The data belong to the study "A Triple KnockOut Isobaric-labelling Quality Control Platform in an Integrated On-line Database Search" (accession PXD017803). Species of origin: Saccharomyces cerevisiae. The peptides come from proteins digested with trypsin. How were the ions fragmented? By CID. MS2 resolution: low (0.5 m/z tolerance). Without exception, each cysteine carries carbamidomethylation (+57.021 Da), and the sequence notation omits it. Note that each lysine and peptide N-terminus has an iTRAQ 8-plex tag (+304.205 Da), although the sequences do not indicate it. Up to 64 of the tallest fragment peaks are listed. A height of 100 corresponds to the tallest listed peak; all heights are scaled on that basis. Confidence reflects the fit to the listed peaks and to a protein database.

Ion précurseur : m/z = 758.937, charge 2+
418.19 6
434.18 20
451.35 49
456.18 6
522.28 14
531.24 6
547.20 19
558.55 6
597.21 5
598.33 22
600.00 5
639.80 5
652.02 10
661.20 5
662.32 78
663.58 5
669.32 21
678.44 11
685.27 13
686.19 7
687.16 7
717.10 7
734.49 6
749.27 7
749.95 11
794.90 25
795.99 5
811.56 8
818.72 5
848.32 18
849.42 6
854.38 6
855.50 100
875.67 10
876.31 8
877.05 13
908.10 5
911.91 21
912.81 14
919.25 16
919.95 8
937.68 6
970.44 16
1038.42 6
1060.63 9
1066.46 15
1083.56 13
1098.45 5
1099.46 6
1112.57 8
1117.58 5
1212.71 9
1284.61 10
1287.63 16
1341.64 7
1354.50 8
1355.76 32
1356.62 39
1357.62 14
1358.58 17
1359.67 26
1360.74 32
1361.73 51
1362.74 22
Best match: ELDWAFK
Conf.: firm, 99%
Monoisotopic mass: 1515.8547 Da; Share of listed intensity explained: 41%; Bonds covered: 6 of 6; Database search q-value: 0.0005; From protein: Uroporphyrinogen decarboxylase (HEM12, P32347); Protein positions: 126-132; Taxon: Saccharomyces cerevisiae; Neutral mass: 1515.859 Da; Stretches of unproven order: none
Explained peaks: 451.35 = y1 | 598.33 = y2 | 669.32 = y3 | 855.50 = y4 | 970.44 = y5 | 1083.56 = y6 | 434.18 = b1 | 547.20 = b2 | 662.32 = b3 | 848.32 = b4 | 919.25 = b5 | 1066.46 = b6 | 749.95 = parent-H2O 2+ | 849.42 = b4 M+1